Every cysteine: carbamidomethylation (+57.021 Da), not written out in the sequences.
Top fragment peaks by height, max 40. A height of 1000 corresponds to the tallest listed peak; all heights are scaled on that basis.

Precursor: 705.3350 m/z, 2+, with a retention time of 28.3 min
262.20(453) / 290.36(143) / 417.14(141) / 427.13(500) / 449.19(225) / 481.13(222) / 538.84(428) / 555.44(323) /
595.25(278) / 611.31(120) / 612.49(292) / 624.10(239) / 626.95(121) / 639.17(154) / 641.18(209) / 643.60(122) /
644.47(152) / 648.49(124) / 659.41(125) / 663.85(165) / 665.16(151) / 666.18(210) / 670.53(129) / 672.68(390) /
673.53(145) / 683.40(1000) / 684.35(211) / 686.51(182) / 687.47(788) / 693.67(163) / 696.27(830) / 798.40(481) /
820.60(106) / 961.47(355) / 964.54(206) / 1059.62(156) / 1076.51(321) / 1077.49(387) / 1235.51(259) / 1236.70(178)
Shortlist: {"GYLDYDQKHDR": "99%"}
PTMs: none | Monoisotopic mass: 1408.6371 Da | Bonds covered: 8 of 10 | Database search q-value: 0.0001 | Measured neutral mass: 1408.655 Da | Order taken from the database: G1-L3
Annotation: 290.36: y2, 427.13: y3, 449.19: b4, 538.84: y8++, 555.44: y4, 595.25: y9++ or b5-NH3, 683.40: y5, 684.35: y5 isotope, 696.27: prec-H2O++, 798.40: y6, 961.47: y7, 1076.51: y8, 1235.51: b10, 1236.70: b10 isotope

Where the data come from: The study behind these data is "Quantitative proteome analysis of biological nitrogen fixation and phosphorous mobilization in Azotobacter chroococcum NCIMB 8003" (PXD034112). The sample: organism: Azotobacter chroococcum; strain: NCIMB 8003; material: cells. For digestion, trypsin was used. Spectra were recorded on Orbitrap Fusion using CID fragmentation. Fragments were measured at unit resolution, so match them within 0.5 m/z.